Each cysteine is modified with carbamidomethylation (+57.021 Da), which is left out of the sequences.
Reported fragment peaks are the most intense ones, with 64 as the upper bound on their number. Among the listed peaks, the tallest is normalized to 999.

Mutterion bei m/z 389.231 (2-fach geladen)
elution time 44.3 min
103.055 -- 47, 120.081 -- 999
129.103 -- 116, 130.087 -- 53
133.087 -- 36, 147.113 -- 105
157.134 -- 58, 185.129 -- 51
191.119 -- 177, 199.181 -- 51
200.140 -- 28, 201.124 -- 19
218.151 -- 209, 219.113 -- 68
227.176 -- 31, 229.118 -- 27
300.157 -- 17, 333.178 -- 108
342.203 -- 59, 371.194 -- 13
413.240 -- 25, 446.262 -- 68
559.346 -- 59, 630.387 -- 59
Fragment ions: 120.081 F immonium, 129.103 y1-H2O, 130.087 y1-NH3, 147.113 y1, 157.134 int AL-CO, 185.129 int AL, 191.119 a2, 199.181 int LL-CO, 200.140 y2-H2O, 201.124 y2-NH3, 218.151 y2, 219.113 b2, 227.176 int LL, 229.118 int LD, 300.157 int LDA, 333.178 y3, 342.203 int LLD, 413.240 int ALLD, 446.262 y4, 559.346 y5, 630.387 y6
Leading candidate: FALLDAK, 99%
Modified residues: none
Formula: C37H60N8O10
Calculated monoisotopic mass: 776.4432 Da
Explained intensity: 96%
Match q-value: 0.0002
From protein: Flagellar assembly factor FliW (fliW, A0AA87THM8)
Protein positions: 34-40
Residues the ladder does not order: none

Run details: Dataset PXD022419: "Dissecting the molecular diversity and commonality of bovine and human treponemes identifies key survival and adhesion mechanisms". Experimental condition: material: cell pellet. Digestion enzyme: trypsin. Instrument used: Q Exactive.